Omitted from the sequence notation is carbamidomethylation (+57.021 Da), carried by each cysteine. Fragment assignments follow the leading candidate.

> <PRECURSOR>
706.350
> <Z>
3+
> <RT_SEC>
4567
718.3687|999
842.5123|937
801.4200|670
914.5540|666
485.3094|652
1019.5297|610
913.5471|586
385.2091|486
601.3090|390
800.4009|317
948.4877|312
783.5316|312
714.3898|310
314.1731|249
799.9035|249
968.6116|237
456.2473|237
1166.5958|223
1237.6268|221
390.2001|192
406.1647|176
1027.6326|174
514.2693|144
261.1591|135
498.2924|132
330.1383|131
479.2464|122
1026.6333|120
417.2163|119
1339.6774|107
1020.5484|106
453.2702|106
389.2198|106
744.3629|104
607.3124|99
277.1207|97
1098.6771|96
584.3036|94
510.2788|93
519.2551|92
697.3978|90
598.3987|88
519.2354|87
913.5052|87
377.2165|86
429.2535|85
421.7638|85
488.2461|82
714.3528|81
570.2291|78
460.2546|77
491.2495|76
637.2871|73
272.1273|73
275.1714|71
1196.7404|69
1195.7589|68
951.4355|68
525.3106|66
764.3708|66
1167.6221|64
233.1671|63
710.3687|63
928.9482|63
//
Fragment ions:
y13++	718.3687
y7	801.4200
y9	1019.5297
y5	601.3090
y14++ isotope	800.4009
y8	948.4877
y6	714.3898
y14++	799.9035
y10	1166.5958
y11	1237.6268
b3	390.2001
y4	514.2693
b2	261.1591
b4	519.2354
y3	377.2165
int(PTAFA)	488.2461
a4	491.2495
b8	951.4355
a2	233.1671
y16++	928.9482
ID: LFEEYPTAFAFSISHTTR
Confidence: near certain
Modifications: none | Theoretical neutral mass: 2116.0266 Da | Explained intensity: 41% | Cleavages seen: 13 of 17 | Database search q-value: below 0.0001 | Observed mass: 2116.028 Da | Stretches of unproven order: L1-F2, P6-T7, T16-R18

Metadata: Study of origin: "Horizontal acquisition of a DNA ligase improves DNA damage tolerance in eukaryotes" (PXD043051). This one is from Adineta vaga. Proteins were subjected to digestion with trypsin. Tandem mass spectra were obtained on timsTOF Pro.